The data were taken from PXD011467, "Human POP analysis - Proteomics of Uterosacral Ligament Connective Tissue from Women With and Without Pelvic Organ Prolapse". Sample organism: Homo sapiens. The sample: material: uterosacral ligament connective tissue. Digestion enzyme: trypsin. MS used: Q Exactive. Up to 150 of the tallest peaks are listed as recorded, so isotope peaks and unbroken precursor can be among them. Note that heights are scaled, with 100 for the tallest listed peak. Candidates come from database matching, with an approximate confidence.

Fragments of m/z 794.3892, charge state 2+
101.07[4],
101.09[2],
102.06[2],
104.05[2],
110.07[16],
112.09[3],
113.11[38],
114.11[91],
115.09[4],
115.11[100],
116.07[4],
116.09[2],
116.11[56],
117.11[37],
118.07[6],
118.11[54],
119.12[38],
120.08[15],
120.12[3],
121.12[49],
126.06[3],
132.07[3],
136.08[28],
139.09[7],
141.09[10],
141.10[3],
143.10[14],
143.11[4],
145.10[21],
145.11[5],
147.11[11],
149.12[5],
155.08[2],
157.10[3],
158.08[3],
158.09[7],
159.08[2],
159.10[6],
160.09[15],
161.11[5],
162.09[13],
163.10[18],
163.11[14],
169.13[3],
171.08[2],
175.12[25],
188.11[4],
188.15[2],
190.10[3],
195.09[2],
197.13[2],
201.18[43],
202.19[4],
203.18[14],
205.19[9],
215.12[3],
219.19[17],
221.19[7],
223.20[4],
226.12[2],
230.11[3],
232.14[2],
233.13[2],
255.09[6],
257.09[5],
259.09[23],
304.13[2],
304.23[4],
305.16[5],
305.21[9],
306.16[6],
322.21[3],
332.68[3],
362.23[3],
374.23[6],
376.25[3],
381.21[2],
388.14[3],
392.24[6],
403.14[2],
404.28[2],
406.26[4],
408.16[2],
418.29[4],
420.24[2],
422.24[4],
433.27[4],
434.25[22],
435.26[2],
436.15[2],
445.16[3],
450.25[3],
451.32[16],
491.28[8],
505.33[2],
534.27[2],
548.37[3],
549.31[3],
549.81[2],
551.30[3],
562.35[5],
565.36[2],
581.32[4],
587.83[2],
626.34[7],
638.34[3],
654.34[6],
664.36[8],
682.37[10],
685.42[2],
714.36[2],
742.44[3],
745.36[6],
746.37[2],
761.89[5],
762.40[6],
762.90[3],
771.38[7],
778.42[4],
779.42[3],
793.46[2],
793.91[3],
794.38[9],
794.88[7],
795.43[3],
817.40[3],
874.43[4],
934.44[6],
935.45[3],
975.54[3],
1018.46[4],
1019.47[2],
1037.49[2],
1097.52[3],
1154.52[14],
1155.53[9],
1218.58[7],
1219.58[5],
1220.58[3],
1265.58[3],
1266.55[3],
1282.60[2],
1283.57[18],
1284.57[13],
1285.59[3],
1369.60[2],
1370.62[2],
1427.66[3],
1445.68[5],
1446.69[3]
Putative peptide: [iTRAQ8plex]-EGYYGYTGAFR (confidence 0.99)
Modified residues: an iTRAQ 8-plex tag on the N-terminus; Theoretical neutral mass: 1586.7672 Da; Precursor mass error: -2.1 ppm; Source protein: Serotransferrin (TF, P02787); Organism: Homo sapiens; Neutral mass: 1586.764 Da; Order taken from the database: G8-F10
Fragment ions: tag reporter (115.11), tag reporter (114.11), tag reporter (116.11), tag reporter (118.11), tag reporter (121.12), tag reporter (119.12), tag reporter (113.11), tag reporter (117.11), imm(Y) (136.08), y1 (175.12), b1 (434.25), y10 (1154.52), cleaved tag (305.21), y10 iso1 (1155.53), b2 (491.28), y1-NH3 (158.09), a3 (626.34), y7 (771.38), y8 (934.44), b3 (654.34), y2-NH3 (305.16), b5 (874.43), a1 (406.26), imm(R-NH3) (112.09), b4 (817.40), y8 iso1 (935.45), y5 (551.30), y9 (1097.52), int(TGA) (230.11), tag reporter (120.12), y4 (450.25), imm(E) (102.06), b6 (1037.49), y6 (714.36), y5-NH3 (534.27), b1 iso1 (435.26)